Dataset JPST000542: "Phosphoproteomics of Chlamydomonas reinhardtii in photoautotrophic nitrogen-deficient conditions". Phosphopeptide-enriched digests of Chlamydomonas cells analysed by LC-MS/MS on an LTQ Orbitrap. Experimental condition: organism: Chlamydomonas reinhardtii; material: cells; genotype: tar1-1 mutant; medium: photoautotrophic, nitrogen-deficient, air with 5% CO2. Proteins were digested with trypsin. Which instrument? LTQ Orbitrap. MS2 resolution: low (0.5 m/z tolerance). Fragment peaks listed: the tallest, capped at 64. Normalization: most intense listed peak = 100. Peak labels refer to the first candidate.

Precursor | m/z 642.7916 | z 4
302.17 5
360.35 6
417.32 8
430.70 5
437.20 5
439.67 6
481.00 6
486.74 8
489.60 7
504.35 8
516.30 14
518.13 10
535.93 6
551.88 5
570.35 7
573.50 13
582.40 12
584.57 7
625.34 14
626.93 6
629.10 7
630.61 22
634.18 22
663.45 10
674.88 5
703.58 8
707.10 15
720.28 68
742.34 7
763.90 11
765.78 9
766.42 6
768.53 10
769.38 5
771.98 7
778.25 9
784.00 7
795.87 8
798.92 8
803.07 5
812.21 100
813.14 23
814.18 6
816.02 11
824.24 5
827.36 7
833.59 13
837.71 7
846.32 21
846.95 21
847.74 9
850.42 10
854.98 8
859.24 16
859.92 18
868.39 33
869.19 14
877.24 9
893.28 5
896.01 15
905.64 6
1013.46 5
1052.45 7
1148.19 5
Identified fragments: y(5) 663.45, y(6) 720.28, y(7) 833.59, y(13)^2 795.87, y(14)^2 846.32, y(15)^2 896.01, b(8) 778.25, b(9) 877.24, b(12)^2 634.18, b(15)^2 812.21, b(16)^2 868.39, b(12)-H2O^2 625.34, b(7) or y(12)-H2O^2 707.10, b(9)-H2O or b(16)-H2O^2 859.24
Candidate: NSAGTEM(ox)AVTC(cam)EVQQLLGDNC(cam)VR - 90%
Modified residues: oxidation on M7, carbamidomethylation on C11 and carbamidomethylation on C21
Elemental formula: C101H170N32O40S3
Calculated mass: 2567.1414 Da
Precursor error: -1.6 ppm
Bond coverage: 8 of 22
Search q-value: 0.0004
Order not shown by the fragments: N1-A8, C11-E12, V13-Q15, D19-R23